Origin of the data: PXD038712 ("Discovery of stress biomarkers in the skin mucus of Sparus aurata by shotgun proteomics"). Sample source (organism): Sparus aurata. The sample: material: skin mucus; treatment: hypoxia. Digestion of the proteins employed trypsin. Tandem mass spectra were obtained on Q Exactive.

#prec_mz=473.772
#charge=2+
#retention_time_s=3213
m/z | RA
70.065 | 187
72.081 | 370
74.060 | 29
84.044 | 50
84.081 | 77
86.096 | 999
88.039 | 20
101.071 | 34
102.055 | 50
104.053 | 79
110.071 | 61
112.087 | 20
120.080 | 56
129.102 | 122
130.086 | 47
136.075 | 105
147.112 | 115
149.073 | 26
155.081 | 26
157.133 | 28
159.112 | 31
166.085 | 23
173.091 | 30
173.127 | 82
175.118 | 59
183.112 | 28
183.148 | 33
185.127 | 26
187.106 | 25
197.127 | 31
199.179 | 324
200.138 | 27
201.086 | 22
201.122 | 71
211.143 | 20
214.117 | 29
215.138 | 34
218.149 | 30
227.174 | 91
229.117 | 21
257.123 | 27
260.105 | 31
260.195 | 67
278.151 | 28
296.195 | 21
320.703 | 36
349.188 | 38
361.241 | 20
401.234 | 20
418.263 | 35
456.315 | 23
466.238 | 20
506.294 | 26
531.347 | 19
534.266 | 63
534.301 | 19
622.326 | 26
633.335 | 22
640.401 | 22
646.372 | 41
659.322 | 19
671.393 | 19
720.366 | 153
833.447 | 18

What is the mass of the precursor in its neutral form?
Neutral mass: 945.529 Da; formula: (m/z − 1.00728) × 2.

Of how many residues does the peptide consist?
Peptide length = 9 residues.

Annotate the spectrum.
147.112 y(1), 278.151 y(2), 349.188 y(3), 534.266 y(5), 633.335 y(6), 720.366 y(7), 833.447 y(8), 227.174 b(2), 129.102 y(1)-H2O, 130.086 y(1)-NH3, 296.195 b(3)-H2O, 199.179 a(2), 159.112 internal SV-CO, 173.127 internal LS-CO, 183.112 internal LS-H2O, 187.106 internal SV, 201.122 internal LS, 257.123 internal GQA, 72.081 imm V, 84.044 imm Q-NH3, 84.081 imm K-NH3, 86.096 imm L/I, 101.071 imm Q, 104.053 imm M

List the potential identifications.
LLSVGQAMK (firm, 99%)

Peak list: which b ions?
b2.